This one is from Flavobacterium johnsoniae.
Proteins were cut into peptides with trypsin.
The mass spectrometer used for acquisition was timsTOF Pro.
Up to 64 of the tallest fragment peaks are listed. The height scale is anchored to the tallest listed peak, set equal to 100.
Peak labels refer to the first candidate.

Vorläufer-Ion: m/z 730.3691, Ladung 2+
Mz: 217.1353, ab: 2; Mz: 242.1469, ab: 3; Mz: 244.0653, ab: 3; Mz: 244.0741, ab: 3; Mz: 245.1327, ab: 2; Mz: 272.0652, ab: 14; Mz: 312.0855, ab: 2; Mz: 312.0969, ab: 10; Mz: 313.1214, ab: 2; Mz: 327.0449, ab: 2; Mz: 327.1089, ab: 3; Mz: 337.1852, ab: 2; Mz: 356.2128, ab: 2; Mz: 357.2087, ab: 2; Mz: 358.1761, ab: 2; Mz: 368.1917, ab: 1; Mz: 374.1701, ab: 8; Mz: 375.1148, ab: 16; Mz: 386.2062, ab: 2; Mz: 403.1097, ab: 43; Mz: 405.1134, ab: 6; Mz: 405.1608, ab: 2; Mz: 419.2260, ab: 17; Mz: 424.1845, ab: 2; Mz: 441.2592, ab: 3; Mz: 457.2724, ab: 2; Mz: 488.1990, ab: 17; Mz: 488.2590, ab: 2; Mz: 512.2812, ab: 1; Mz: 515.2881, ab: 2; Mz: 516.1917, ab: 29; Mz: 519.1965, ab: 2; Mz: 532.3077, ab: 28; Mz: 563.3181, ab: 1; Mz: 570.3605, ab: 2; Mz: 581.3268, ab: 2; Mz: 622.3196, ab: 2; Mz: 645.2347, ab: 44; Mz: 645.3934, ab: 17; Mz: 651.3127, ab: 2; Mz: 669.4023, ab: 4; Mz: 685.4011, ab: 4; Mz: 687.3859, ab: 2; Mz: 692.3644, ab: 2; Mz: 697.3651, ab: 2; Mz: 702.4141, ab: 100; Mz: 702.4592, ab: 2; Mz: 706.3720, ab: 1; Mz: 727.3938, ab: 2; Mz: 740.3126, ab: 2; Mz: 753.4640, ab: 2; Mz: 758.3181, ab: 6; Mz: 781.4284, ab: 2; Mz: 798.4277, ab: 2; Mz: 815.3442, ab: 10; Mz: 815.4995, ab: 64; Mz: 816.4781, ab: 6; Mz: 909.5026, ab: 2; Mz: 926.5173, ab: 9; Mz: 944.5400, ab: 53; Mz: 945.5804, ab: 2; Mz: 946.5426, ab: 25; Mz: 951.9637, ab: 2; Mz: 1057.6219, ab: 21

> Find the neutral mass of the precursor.
With 1.00728 as the proton mass, (m/z − 1.00728) × 2 = 1458.724 Da.

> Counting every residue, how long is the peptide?
13 amino acid residues.

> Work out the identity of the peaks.
m/z 217.1353: internal MI-CO
m/z 244.0741: a2
m/z 245.1327: internal MI
m/z 272.0652: b2
m/z 375.1148: a3
m/z 403.1097: b3
m/z 405.1608: internal C(+57.02)MI
m/z 419.2260: y4
m/z 488.1990: a4
m/z 515.2881: y5-NH3
m/z 516.1917: b4
m/z 532.3077: y5
m/z 645.2347: b5
m/z 645.3934: y6
m/z 702.4141: y7
m/z 740.3126: b6-H2O
m/z 758.3181: b6
m/z 815.3442: b7
m/z 815.4995: y8
m/z 926.5173: y9-H2O
m/z 944.5400: y9
m/z 1057.6219: y10

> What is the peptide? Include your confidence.
(-17.03)-QC(+57.02)MIELGILNSAK
Certainty: 99%

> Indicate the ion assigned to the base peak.
Peak at m/z 702.4141, assigned y7: the last 7 residues (GILNSAK), charge 1+.

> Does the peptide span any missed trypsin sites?
Zero.